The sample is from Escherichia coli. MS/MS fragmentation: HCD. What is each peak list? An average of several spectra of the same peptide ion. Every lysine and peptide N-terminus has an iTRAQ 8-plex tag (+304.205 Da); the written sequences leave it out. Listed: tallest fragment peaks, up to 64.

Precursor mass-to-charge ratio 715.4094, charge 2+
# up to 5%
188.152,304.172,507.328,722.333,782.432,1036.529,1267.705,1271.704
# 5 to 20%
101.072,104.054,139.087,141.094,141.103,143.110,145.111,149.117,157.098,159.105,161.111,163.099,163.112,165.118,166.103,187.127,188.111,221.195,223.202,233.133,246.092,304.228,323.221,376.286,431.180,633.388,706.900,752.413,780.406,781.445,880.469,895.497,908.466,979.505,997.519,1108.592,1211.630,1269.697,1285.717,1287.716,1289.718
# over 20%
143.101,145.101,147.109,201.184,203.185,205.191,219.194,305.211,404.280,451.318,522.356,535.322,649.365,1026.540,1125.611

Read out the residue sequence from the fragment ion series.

The precursor ion (m/z 715.4094, charge 2+) has a neutral mass of 1428.804 Da.

y series read C-terminus first; origin at water plus a proton (19.018):
y1 451.318: +432.300 = K(+304.21)
y2 522.356: +71.038 = A
y? 895.497: +373.141 = an unassigned stretch
y? 1026.540: +131.043 = M
The gap from the last y ion to the whole peptide (MH+) is 403.27, which corresponds to V with the terminal +304.21

The b ions, taken from the N-terminus, build up from a proton (1.007):
b1 404.280: +403.273 = V with the terminal +304.21
b2 535.322: +131.042 = M
b3 649.365: +114.043 = N
b4 780.406: +131.041 = M
b5 908.466: +128.060 = Q
b6 979.505: +71.039 = A
Final b -> MH+ less water: 432.30 = K(+304.21)

The sequence assigned to this spectrum is VMNMQAK, and its computed mass is 1428.804 Da.

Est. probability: 99%
Identified fragments:
- Imm-Q, 101.072
- Imm-M, 104.054
- intact tag, 305.211
- a1, 376.286
- b1, 404.280
- y1, 451.318
- a2, 507.328
- y2, 522.356
- b2, 535.322
- y3-NH3, 633.388
- b3, 649.365
- parent-NH3 2+, 706.900
- a4, 752.413
- b4, 780.406
- a5, 880.469
- y5, 895.497
- b5, 908.466
- b6, 979.505
- y6, 1026.540